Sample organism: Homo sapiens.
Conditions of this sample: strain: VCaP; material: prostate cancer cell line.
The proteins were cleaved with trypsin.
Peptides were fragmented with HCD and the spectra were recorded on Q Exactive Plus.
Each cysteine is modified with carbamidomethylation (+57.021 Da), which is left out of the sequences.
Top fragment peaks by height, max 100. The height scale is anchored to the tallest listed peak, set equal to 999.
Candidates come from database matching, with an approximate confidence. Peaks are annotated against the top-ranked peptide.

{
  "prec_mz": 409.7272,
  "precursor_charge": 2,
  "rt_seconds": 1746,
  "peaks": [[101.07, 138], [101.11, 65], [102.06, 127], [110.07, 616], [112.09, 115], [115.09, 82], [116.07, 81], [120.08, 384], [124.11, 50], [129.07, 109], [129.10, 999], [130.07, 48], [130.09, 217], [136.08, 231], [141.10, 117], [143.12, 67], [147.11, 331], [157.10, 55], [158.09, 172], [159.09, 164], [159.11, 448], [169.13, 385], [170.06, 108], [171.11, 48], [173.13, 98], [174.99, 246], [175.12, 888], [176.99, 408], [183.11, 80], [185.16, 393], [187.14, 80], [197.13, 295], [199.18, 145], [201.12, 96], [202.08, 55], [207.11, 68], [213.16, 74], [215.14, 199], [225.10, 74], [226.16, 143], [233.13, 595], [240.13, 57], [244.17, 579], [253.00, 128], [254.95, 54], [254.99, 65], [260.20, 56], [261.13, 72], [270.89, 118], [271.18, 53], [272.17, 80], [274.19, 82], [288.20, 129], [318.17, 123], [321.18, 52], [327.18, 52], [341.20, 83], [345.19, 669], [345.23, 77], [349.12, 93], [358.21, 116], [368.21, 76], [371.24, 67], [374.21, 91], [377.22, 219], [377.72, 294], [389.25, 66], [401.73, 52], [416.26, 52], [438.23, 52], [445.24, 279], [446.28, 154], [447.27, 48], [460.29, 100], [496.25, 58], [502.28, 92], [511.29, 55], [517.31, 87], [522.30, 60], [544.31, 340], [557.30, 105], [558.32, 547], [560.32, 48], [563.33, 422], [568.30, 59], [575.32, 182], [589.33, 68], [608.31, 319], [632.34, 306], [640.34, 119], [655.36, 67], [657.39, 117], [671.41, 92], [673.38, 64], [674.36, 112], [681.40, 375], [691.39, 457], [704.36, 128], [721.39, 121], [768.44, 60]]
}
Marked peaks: 147.11 (y1), 244.17 (y2), 358.21 (y3), 445.24 (y4), 558.32 (y5), 671.41 (y6), 261.13 (b2), 374.21 (b3), 129.10 (y1-H2O), 130.09 (y1-NH3), 226.16 (y2-H2O), 197.13 (b2-CH4SO), 511.29 (b5-CH4SO), 233.13 (a2), 377.72 (prec-CH4SO²⁺), 101.11 (K immonium)
Peptide candidates:
1. M(ox)ILSNPK - 0.99
Mods: oxidation on M1 | Formula: C35H63N9O11S | Calculated monoisotopic mass: 817.4368 Da | Error: +3.7 ppm | Bonds covered: 6 of 6 | Protein: N-alpha-acetyltransferase 16, NatA auxiliary subunit (NAA16, Q6N069) | Position in protein: 35-41 | Stretches of unproven order: none